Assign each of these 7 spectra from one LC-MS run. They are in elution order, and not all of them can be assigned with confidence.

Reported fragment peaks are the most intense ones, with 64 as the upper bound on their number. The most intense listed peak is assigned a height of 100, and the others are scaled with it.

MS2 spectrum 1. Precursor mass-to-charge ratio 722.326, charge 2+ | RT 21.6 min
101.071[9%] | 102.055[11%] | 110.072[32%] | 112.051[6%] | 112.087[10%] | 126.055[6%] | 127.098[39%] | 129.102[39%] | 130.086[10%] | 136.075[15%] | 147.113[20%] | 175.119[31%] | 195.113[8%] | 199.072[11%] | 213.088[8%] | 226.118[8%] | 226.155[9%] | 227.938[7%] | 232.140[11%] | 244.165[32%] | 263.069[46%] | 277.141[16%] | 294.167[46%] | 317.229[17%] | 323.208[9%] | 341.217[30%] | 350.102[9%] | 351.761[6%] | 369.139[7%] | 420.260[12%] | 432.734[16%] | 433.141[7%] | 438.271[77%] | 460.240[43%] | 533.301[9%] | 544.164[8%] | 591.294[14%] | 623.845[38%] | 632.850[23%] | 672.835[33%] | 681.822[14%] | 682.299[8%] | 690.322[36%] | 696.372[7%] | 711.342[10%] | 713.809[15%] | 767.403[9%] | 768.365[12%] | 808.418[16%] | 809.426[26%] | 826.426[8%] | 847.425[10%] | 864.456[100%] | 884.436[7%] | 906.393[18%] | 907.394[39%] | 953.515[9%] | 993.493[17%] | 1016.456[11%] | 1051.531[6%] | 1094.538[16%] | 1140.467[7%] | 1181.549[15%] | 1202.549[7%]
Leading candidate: M[Oxidation]DSTEPAYSEK[Methyl]R (fairly confident, 90%)
Bonds covered: 9 of 11
Neutral mass: 1442.637 Da
Residues the ladder does not order: M1-D2, S9-E10
Marked peaks:
101.071[9%] unknown | 102.055[11%] imm E | 110.072[32%] unknown | 112.051[6%] unknown | 112.087[10%] imm R-NH3 | 126.055[6%] unknown | 127.098[39%] unknown | 129.102[39%] unknown | 130.086[10%] unknown | 136.075[15%] imm Y | 147.113[20%] unknown | 175.119[31%] y1 | 195.113[8%] unknown | 199.072[11%] b2-CH4SO | 213.088[8%] unknown | 226.118[8%] unknown | 226.155[9%] unknown | 227.938[7%] unknown | 232.140[11%] unknown | 244.165[32%] unknown | 263.069[46%] b2 | 277.141[16%] unknown | 294.167[46%] unknown | 317.229[17%] y2 | 323.208[9%] unknown | 341.217[30%] unknown | 350.102[9%] b3 | 351.761[6%] unknown | 369.139[7%] unknown | 420.260[12%] unknown | 432.734[16%] y7 2+ | 433.141[7%] b4-H2O | 438.271[77%] unknown | 460.240[43%] unknown | 533.301[9%] y4 | 544.164[8%] unknown | 591.294[14%] y10 2+ | 623.845[38%] unknown | 632.850[23%] unknown | 672.835[33%] unknown | 681.822[14%] unknown | 682.299[8%] unknown | 690.322[36%] precursor-CH4SO 2+ | 696.372[7%] y5 | 711.342[10%] unknown | 713.809[15%] precursor-NH3 2+ | 767.403[9%] y6 | 768.365[12%] unknown | 808.418[16%] unknown | 809.426[26%] unknown | 826.426[8%] unknown | 847.425[10%] y7-NH3 | 864.456[100%] y7 | 884.436[7%] unknown | 906.393[18%] unknown | 907.394[39%] unknown | 953.515[9%] unknown | 993.493[17%] y8 | 1016.456[11%] unknown | 1051.531[6%] unknown | 1094.538[16%] y9 | 1140.467[7%] unknown | 1181.549[15%] unknown | 1202.549[7%] unknown

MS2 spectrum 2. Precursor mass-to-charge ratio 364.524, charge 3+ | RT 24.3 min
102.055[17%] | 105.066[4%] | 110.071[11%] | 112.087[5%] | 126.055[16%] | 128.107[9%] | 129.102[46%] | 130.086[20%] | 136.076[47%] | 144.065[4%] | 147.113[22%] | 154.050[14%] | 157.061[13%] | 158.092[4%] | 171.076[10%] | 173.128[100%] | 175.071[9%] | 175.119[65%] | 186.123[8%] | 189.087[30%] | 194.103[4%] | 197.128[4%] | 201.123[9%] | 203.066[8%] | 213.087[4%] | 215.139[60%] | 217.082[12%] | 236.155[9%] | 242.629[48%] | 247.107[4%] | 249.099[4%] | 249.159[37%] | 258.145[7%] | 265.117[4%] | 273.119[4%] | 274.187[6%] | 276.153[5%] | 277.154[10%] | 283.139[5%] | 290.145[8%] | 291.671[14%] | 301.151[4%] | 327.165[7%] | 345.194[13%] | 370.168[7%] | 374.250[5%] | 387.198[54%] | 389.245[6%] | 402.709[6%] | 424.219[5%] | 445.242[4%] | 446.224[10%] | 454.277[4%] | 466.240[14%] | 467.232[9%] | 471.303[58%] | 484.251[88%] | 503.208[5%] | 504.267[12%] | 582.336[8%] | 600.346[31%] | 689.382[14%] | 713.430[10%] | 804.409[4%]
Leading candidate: SISDGKDLEK (confident, 98%)
Bonds covered: 6 of 9
Neutral mass: 1090.550 Da
Residues the ladder does not order: S1-I2, G5-K6, D7-L8
Marked peaks:
102.055[17%] imm E | 105.066[4%] unknown | 110.071[11%] unknown | 112.087[5%] unknown | 126.055[16%] unknown | 128.107[9%] unknown | 129.102[46%] y1-H2O | 130.086[20%] y1-NH3 | 136.076[47%] unknown | 144.065[4%] unknown | 147.113[22%] y1 | 154.050[14%] unknown | 157.061[13%] unknown | 158.092[4%] unknown | 171.076[10%] unknown | 173.128[100%] a2 | 175.071[9%] unknown | 175.119[65%] unknown | 186.123[8%] unknown | 189.087[30%] unknown | 194.103[4%] unknown | 197.128[4%] unknown | 201.123[9%] b2 | 203.066[8%] unknown | 213.087[4%] unknown | 215.139[60%] unknown | 217.082[12%] unknown | 236.155[9%] unknown | 242.629[48%] unknown | 247.107[4%] unknown | 249.099[4%] unknown | 249.159[37%] unknown | 258.145[7%] y2-H2O | 265.117[4%] unknown | 273.119[4%] unknown | 274.187[6%] unknown | 276.153[5%] y2 | 277.154[10%] unknown | 283.139[5%] unknown | 290.145[8%] unknown | 291.671[14%] unknown | 301.151[4%] DGK internal | 327.165[7%] unknown | 345.194[13%] y6 2+ | 370.168[7%] unknown | 374.250[5%] unknown | 387.198[54%] unknown | 389.245[6%] unknown | 402.709[6%] y7 2+ | 424.219[5%] unknown | 445.242[4%] unknown | 446.224[10%] y8 2+ | 454.277[4%] unknown | 466.240[14%] unknown | 467.232[9%] unknown | 471.303[58%] unknown | 484.251[88%] unknown | 503.208[5%] unknown | 504.267[12%] y4 | 582.336[8%] unknown | 600.346[31%] unknown | 689.382[14%] y6 | 713.430[10%] unknown | 804.409[4%] y7

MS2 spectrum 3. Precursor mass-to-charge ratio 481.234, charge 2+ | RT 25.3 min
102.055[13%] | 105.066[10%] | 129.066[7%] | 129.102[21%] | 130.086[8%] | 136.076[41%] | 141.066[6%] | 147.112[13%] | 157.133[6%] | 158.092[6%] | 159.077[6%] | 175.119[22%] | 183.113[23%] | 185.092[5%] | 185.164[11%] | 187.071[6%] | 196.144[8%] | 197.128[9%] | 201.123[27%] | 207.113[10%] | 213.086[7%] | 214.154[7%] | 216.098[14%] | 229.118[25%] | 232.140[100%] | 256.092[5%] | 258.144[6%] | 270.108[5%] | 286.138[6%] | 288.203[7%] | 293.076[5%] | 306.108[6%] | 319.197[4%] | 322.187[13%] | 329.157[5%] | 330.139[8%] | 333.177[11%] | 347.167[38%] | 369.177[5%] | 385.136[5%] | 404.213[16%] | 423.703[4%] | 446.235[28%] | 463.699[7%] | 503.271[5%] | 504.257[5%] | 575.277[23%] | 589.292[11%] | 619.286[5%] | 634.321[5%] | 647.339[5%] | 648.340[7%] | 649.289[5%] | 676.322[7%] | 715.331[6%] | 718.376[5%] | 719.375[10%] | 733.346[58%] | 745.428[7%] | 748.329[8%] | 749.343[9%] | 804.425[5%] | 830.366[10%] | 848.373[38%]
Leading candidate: LDGTEVN[Deamidated]GR (confident, 99%)
Bonds covered: 8 of 8
Neutral mass: 960.453 Da
Residues the ladder does not order: none
Marked peaks:
102.055[13%] imm E | 105.066[10%] unknown | 129.066[7%] unknown | 129.102[21%] unknown | 130.086[8%] unknown | 136.076[41%] unknown | 141.066[6%] GT-H2O internal | 147.112[13%] unknown | 157.133[6%] unknown | 158.092[6%] y1-NH3 | 159.077[6%] GT internal | 175.119[22%] y1 | 183.113[23%] unknown | 185.092[5%] unknown | 185.164[11%] unknown | 187.071[6%] unknown | 196.144[8%] unknown | 197.128[9%] unknown | 201.123[27%] a2 | 207.113[10%] unknown | 213.086[7%] unknown | 214.154[7%] unknown | 216.098[14%] unknown | 229.118[25%] b2 | 232.140[100%] y2 | 256.092[5%] unknown | 258.144[6%] a3 | 270.108[5%] unknown | 286.138[6%] b3 | 288.203[7%] unknown | 293.076[5%] unknown | 306.108[6%] unknown | 319.197[4%] unknown | 322.187[13%] unknown | 329.157[5%] y3-H2O | 330.139[8%] y3-NH3 | 333.177[11%] unknown | 347.167[38%] y3 | 369.177[5%] b4-H2O | 385.136[5%] unknown | 404.213[16%] unknown | 423.703[4%] unknown | 446.235[28%] y4 | 463.699[7%] unknown | 503.271[5%] unknown | 504.257[5%] unknown | 575.277[23%] y5 | 589.292[11%] unknown | 619.286[5%] unknown | 634.321[5%] unknown | 647.339[5%] unknown | 648.340[7%] unknown | 649.289[5%] unknown | 676.322[7%] y6 | 715.331[6%] y7-H2O | 718.376[5%] unknown | 719.375[10%] unknown | 733.346[58%] y7 | 745.428[7%] unknown | 748.329[8%] unknown | 749.343[9%] unknown | 804.425[5%] unknown | 830.366[10%] y8-H2O | 848.373[38%] y8

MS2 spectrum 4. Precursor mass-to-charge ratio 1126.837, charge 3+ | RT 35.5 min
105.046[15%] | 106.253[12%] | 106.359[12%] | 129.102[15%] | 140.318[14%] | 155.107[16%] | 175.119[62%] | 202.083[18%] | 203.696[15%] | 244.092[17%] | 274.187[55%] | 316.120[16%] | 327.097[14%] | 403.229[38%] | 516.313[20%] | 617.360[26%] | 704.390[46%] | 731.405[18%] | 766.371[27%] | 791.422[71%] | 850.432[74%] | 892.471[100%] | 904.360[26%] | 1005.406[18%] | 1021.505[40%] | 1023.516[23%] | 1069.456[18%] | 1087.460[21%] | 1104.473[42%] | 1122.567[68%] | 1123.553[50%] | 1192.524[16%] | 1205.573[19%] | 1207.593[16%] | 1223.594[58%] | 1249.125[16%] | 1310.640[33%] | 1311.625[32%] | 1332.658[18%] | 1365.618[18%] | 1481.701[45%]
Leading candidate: SDNESKNETVSSNSSNNTGNSTTETSSTLEVR via the M+2 peak (fairly confident, 85%)
Bonds covered: 16 of 31
Neutral mass: 3377.489 Da (M+2 peak)
Residues the ladder does not order: S1-E8, S11-T18, G19-N20
Marked peaks:
105.046[15%] unknown | 106.253[12%] unknown | 106.359[12%] unknown | 129.102[15%] unknown | 140.318[14%] unknown | 155.107[16%] unknown | 175.119[62%] y1 | 202.083[18%] SN internal | 203.696[15%] unknown | 244.092[17%] NE internal | 274.187[55%] y2 | 316.120[16%] unknown | 327.097[14%] unknown | 403.229[38%] y3 | 516.313[20%] y4 | 617.360[26%] y5 | 704.390[46%] y6 | 731.405[18%] unknown | 766.371[27%] unknown | 791.422[71%] y7 | 850.432[74%] unknown | 892.471[100%] y8 | 904.360[26%] b8 | 1005.406[18%] b9 | 1021.505[40%] y9 | 1023.516[23%] unknown | 1069.456[18%] unknown | 1087.460[21%] b10-NH3 | 1104.473[42%] b10 | 1122.567[68%] y10 | 1123.553[50%] unknown | 1192.524[16%] unknown | 1205.573[19%] unknown | 1207.593[16%] unknown | 1223.594[58%] y11 | 1249.125[16%] unknown | 1310.640[33%] y12 | 1311.625[32%] unknown | 1332.658[18%] unknown | 1365.618[18%] unknown | 1481.701[45%] y14

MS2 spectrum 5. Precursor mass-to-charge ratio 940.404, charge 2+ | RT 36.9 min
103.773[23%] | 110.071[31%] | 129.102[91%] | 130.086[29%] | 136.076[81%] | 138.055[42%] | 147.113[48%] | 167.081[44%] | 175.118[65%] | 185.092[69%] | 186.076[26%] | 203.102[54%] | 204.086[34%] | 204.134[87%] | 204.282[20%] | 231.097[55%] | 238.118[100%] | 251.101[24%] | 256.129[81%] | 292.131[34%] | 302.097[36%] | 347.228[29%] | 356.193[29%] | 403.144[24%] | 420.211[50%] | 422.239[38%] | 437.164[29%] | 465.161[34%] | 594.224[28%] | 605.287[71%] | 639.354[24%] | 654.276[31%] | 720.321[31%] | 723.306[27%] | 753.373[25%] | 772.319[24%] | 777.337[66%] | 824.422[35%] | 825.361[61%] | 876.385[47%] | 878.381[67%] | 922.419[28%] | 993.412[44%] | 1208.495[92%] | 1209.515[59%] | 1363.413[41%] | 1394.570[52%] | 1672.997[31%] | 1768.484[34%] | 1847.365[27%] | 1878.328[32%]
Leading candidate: TEPSAWSQDTGDANTN[Deamidated]GK (confident, 98%)
Bonds covered: 11 of 17
Neutral mass: 1878.793 Da
Residues the ladder does not order: T1-E2, P3-A5, S7-Q8, A13-N14, T15-N16
Marked peaks:
103.773[23%] unknown | 110.071[31%] unknown | 129.102[91%] y1-H2O | 130.086[29%] y1-NH3 | 136.076[81%] unknown | 138.055[42%] unknown | 147.113[48%] y1 | 167.081[44%] unknown | 175.118[65%] unknown | 185.092[69%] unknown | 186.076[26%] unknown | 203.102[54%] a2 | 204.086[34%] unknown | 204.134[87%] y2 | 204.282[20%] unknown | 231.097[55%] b2 | 238.118[100%] PSA-H2O internal | 251.101[24%] unknown | 256.129[81%] PSA internal | 292.131[34%] unknown | 302.097[36%] unknown | 347.228[29%] unknown | 356.193[29%] unknown | 403.144[24%] unknown | 420.211[50%] y4 | 422.239[38%] unknown | 437.164[29%] unknown | 465.161[34%] unknown | 594.224[28%] unknown | 605.287[71%] y6 | 639.354[24%] unknown | 654.276[31%] b6-H2O | 720.321[31%] y7 | 723.306[27%] unknown | 753.373[25%] unknown | 772.319[24%] unknown | 777.337[66%] y8 | 824.422[35%] unknown | 825.361[61%] y16 2+ | 876.385[47%] unknown | 878.381[67%] y9 | 922.419[28%] unknown | 993.412[44%] y10 | 1208.495[92%] y12 | 1209.515[59%] unknown | 1363.413[41%] unknown | 1394.570[52%] y13 | 1672.997[31%] unknown | 1768.484[34%] unknown | 1847.365[27%] unknown | 1878.328[32%] unknown

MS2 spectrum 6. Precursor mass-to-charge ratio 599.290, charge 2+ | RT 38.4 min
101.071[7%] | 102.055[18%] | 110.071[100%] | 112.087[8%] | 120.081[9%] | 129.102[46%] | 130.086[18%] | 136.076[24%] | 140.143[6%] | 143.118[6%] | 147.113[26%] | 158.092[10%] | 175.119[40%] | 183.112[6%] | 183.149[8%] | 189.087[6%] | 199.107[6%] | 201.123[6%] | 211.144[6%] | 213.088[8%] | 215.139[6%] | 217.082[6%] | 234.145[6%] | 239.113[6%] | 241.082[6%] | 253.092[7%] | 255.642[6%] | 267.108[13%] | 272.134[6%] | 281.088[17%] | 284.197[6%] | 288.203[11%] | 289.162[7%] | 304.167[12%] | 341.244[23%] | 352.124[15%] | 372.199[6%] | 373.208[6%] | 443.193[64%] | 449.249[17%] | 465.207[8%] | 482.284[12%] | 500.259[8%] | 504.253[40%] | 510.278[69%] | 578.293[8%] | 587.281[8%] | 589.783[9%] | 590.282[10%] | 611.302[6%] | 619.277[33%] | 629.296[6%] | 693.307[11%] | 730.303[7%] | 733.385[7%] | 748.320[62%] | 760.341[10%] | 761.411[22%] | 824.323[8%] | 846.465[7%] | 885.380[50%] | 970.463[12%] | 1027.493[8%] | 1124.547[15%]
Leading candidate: [Formyl]-DHALLEEQSK (tentative, 60%)
Neutral mass: 1196.565 Da
Marked peaks:
101.071[7%] imm Q | 102.055[18%] imm E | 110.071[100%] imm H | 112.087[8%] unknown | 120.081[9%] unknown | 129.102[46%] y1-H2O | 130.086[18%] y1-NH3 | 136.076[24%] unknown | 140.143[6%] unknown | 143.118[6%] unknown | 147.113[26%] y1 | 158.092[10%] unknown | 175.119[40%] unknown | 183.112[6%] unknown | 183.149[8%] unknown | 189.087[6%] unknown | 199.107[6%] unknown | 201.123[6%] unknown | 211.144[6%] unknown | 213.088[8%] unknown | 215.139[6%] unknown | 217.082[6%] unknown | 234.145[6%] y2 | 239.113[6%] unknown | 241.082[6%] unknown | 253.092[7%] a2 | 255.642[6%] unknown | 267.108[13%] unknown | 272.134[6%] unknown | 281.088[17%] b2 | 284.197[6%] unknown | 288.203[11%] unknown | 289.162[7%] unknown | 304.167[12%] unknown | 341.244[23%] unknown | 352.124[15%] b3 | 372.199[6%] unknown | 373.208[6%] unknown | 443.193[64%] unknown | 449.249[17%] unknown | 465.207[8%] b4 | 482.284[12%] unknown | 500.259[8%] unknown | 504.253[40%] unknown | 510.278[69%] unknown | 578.293[8%] b5 | 587.281[8%] unknown | 589.783[9%] unknown | 590.282[10%] precursor-H2O 2+ | 611.302[6%] unknown | 619.277[33%] unknown | 629.296[6%] unknown | 693.307[11%] unknown | 730.303[7%] unknown | 733.385[7%] unknown | 748.320[62%] unknown | 760.341[10%] unknown | 761.411[22%] unknown | 824.323[8%] unknown | 846.465[7%] unknown | 885.380[50%] unknown | 970.463[12%] unknown | 1027.493[8%] unknown | 1124.547[15%] unknown

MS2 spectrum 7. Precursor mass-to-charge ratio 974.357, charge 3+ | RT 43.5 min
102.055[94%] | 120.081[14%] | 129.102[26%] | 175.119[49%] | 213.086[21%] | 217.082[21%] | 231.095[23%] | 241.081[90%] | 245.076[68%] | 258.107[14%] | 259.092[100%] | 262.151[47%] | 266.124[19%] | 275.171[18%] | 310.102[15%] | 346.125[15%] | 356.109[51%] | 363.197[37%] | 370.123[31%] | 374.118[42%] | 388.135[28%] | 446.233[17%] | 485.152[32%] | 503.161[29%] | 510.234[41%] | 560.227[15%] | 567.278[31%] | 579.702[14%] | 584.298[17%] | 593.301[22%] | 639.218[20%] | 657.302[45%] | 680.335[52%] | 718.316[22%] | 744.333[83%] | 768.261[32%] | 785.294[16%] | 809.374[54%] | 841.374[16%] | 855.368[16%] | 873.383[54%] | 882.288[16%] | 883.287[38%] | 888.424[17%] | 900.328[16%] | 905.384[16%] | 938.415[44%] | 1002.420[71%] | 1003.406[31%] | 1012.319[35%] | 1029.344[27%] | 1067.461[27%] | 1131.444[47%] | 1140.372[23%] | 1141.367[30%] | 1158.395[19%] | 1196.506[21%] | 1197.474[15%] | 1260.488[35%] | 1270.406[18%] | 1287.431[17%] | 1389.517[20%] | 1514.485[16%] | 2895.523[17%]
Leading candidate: QHC[Carbamidomethyl]TEEDEEEDEEEEEESFM[Oxidation]TSR via the M+1 peak (confident, 99%)
Bonds covered: 15 of 22
Neutral mass: 2920.049 Da (M+1 peak)
Residues the ladder does not order: Q1-H2, C3-E6, D7-E8, D11-E13
Marked peaks:
102.055[94%] imm E | 120.081[14%] imm F | 129.102[26%] unknown | 175.119[49%] y1 | 213.086[21%] TE-H2O internal | 217.082[21%] ES internal | 231.095[23%] TE internal | 241.081[90%] EE-H2O internal | 245.076[68%] ED internal | 258.107[14%] unknown | 259.092[100%] EE internal | 262.151[47%] y2 | 266.124[19%] b2 | 275.171[18%] unknown | 310.102[15%] unknown | 346.125[15%] EES internal | 356.109[51%] EED-H2O internal | 363.197[37%] y3 | 370.123[31%] EEE-H2O internal | 374.118[42%] EED internal | 388.135[28%] EEE internal | 446.233[17%] y4-CH4SO | 485.152[32%] unknown | 503.161[29%] EEDE internal | 510.234[41%] y4 | 560.227[15%] unknown | 567.278[31%] unknown | 579.702[14%] b9 2+ | 584.298[17%] unknown | 593.301[22%] y5-CH4SO | 639.218[20%] b5-NH3 | 657.302[45%] y5 | 680.335[52%] y6-CH4SO | 718.316[22%] unknown | 744.333[83%] y6 | 768.261[32%] b6-NH3 | 785.294[16%] b6 | 809.374[54%] y7-CH4SO | 841.374[16%] unknown | 855.368[16%] y7-H2O | 873.383[54%] y7 | 882.288[16%] b7-H2O | 883.287[38%] b7-NH3 | 888.424[17%] unknown | 900.328[16%] unknown | 905.384[16%] unknown | 938.415[44%] y8-CH4SO | 1002.420[71%] y8 | 1003.406[31%] unknown | 1012.319[35%] b8-NH3 | 1029.344[27%] b8 | 1067.461[27%] y9-CH4SO | 1131.444[47%] y9 | 1140.372[23%] b9-H2O | 1141.367[30%] b9-NH3 | 1158.395[19%] b9 | 1196.506[21%] y10-CH4SO | 1197.474[15%] unknown | 1260.488[35%] y10 | 1270.406[18%] b10-NH3 | 1287.431[17%] b10 | 1389.517[20%] unknown | 1514.485[16%] b12-NH3 | 2895.523[17%] unknown

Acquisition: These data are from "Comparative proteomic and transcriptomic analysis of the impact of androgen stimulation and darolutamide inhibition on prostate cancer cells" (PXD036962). This sample is of Homo sapiens origin. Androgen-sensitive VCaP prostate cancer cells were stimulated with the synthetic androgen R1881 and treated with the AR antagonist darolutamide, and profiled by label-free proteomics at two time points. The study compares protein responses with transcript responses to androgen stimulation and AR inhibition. Digestion protease: trypsin. Tandem mass spectra were obtained on Q Exactive Plus by means of HCD fragmentation.